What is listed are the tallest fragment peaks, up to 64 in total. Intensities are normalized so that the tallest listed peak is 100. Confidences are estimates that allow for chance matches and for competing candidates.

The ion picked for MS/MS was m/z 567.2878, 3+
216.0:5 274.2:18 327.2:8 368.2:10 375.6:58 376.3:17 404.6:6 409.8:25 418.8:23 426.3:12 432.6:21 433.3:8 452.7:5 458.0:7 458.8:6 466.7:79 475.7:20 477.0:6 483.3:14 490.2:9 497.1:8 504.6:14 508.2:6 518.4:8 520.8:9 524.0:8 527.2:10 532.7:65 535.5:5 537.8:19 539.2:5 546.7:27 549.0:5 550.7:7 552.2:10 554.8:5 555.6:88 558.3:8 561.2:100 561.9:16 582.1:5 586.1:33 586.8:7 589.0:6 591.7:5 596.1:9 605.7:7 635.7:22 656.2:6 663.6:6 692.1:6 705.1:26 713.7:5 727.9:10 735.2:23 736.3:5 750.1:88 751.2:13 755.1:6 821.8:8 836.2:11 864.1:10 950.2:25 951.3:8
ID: [TMT6plex]-VYDQTNPYTDVR, probability 0.99
Chemical formula: C72[13C]4H115N18[15N]O25 | Calculated monoisotopic mass: 1698.8416 Da | Mass error: -0.0 ppm | Share of listed intensity explained: 46% | Bonds covered: 7 of 11 | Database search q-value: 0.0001 | Source protein: Ubiquitin carboxyl-terminal hydrolase 24 (Usp24, B1AY13) | Residues: 2014-2025 | Residues the ladder does not order: V1-Q4, V11-R12
Fragment annotation:
parent-H2O^3 561.2
y6 750.1
b6-H2O^2 466.7
y6^2 375.6
b6 950.2
b4 735.2
y7^2 432.6
b6^2 475.7
y8^2 483.3
y6+i 751.2
b5 836.2
b4^2 368.2
y4 490.2
y5^2 327.2
b6+i 951.3
b8^2 605.7
b9^2 656.2
b3-H2O 589.0
b10^2 713.7
b4+i 736.3

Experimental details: Source species: Mus musculus. Proteins were cut into peptides with trypsin. Ion dissociation was performed by CID. MS2 resolution: low (0.5 m/z tolerance).